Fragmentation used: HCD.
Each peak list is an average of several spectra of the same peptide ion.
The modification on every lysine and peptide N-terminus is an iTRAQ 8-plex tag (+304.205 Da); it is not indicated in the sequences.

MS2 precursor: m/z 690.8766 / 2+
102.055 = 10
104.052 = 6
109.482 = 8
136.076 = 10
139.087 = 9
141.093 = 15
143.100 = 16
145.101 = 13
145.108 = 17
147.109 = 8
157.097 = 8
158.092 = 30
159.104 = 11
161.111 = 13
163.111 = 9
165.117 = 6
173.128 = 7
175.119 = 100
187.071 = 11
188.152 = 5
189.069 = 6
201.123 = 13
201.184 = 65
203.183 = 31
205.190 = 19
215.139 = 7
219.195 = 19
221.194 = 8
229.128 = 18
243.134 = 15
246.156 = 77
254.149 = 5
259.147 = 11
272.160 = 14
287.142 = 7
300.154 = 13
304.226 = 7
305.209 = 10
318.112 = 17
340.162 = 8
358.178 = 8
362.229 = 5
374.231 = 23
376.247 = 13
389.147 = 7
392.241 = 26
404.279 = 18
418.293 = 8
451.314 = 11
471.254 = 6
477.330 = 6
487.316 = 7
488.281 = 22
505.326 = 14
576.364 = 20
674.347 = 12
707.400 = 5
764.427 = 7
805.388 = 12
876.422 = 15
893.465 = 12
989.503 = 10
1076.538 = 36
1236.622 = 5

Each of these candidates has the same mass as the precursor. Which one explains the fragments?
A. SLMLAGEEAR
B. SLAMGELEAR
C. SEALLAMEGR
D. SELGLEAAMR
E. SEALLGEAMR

Option B. b and y ions matched in the spectrum: 6 for A, 13 for B, 3 for C, 3 for D and 3 for E.

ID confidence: confident
Interpreted peaks:
102.055 imm E
104.052 imm M
158.092 y1-NH3
175.119 y1
187.071 int. GE
189.069 int. MG
215.139 int. EL-CO
229.128 y2-NH3
243.134 int. EL
246.156 y2
300.154 int. GEL
305.209 whole tag
318.112 int. MGE
358.178 y3-NH3
389.147 int. AMGE
392.241 b1
471.254 y4-NH3
477.330 a2
487.316 b2-H2O
488.281 y4
505.326 b2
576.364 b3
674.347 y6
707.400 b4
764.427 b5
805.388 y7
876.422 y8
893.465 b6
989.503 y9